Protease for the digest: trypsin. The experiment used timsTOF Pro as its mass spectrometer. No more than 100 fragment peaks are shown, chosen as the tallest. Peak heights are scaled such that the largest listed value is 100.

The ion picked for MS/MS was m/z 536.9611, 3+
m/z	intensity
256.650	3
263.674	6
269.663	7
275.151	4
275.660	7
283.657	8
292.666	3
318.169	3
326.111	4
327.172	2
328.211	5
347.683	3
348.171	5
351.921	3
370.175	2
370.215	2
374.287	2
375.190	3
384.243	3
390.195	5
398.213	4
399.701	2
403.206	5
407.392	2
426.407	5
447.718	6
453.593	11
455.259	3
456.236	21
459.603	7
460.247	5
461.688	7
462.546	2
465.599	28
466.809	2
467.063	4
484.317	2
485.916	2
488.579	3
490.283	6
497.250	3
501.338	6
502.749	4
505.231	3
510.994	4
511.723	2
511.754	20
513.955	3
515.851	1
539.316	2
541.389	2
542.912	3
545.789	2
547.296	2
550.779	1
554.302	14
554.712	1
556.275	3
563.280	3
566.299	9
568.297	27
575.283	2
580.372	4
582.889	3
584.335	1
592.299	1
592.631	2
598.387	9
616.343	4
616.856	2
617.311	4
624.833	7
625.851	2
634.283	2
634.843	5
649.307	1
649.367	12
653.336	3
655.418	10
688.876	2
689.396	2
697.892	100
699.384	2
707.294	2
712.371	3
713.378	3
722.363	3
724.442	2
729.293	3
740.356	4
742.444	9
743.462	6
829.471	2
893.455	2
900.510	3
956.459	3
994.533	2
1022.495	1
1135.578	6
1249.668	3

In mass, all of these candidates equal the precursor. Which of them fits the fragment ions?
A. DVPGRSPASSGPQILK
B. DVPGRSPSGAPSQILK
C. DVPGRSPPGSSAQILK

Choice A (DVPGRSPASSGPQILK). Matched b and y ions: 9 for A, 4 for B and 4 for C.

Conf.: confident
Ion assignments: y_6++ (328.211) | int. PGRS (398.213) | y_14+++ (465.599) | y_4-NH3 (484.317) | y_10-H2O++ (490.283) | b_11-H2O++ (497.250) | y_4 (501.338) | int. PGRSPA (566.299) | y_5 (598.387) | y_13++ (649.367) | y_6 (655.418) | y_14-H2O++ (688.876) | y_14++ (697.892) | y_7-H2O (724.442) | y_7 (742.444) | y_8 (829.471) | y_9 (900.510)